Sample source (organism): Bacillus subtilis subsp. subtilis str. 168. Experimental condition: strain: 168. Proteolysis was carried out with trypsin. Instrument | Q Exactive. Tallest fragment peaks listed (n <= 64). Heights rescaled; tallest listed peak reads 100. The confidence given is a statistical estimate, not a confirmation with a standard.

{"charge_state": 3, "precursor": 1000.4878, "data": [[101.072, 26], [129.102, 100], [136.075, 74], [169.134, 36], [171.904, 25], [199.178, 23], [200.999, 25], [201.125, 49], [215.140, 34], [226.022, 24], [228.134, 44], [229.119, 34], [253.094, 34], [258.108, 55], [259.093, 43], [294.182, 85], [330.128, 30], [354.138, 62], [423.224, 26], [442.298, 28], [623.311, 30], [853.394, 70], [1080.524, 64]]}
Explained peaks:
immonium Q: 101.072
y1-18: 129.102
immonium Y: 136.075
internal TV: 201.125
internal LT: 215.140
internal VQ: 228.134
internal QE: 258.108
b2: 259.093
y2: 294.182
b3: 330.128
y3: 423.224
y5: 623.311
y7: 853.394
y9: 1080.524
Candidate peptides:
- EEAYKPLTVQELEEM[Oxidation]LNITEAEEFK, 0.90
PTMs: oxidation on M15; Calculated mass: 2998.4369 Da; Error: +1.6 ppm; Bonds covered: 7 of 24; Order taken from the database: Y4-L16, N17-I18, T19-E20, A21-E22, F24-K25